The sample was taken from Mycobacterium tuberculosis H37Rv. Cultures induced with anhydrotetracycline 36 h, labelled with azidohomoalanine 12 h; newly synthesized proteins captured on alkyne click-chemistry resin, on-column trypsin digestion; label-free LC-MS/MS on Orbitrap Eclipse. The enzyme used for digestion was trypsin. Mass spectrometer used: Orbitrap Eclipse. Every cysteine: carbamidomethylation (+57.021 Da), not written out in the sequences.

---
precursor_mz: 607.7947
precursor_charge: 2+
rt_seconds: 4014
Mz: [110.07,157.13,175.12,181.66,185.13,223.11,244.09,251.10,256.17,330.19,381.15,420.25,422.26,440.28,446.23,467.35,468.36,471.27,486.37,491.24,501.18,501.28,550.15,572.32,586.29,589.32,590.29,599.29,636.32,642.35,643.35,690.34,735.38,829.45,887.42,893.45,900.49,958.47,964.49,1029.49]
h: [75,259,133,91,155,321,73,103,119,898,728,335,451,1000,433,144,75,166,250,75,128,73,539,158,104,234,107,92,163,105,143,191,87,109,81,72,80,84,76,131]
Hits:
1) SYAGTVASGVM(+15.99)R [high, 90%]
Elemental formula: C50H83N15O18S
Calculated mass: 1213.5761 Da
Precursor mass error: -1.0 ppm
Cleavages seen: 5 of 11
Ions assigned: {"y1": 175.12, "a2": 223.11, "b2": 251.10, "y5-CH4SO": 501.28, "y6-CH4SO": 572.32, "p-NH3^2": 599.29, "y6": 636.32, "y7": 735.38, "y9-CH4SO": 829.45, "b10": 893.45, "y10-CH4SO": 900.49, "y10": 964.49}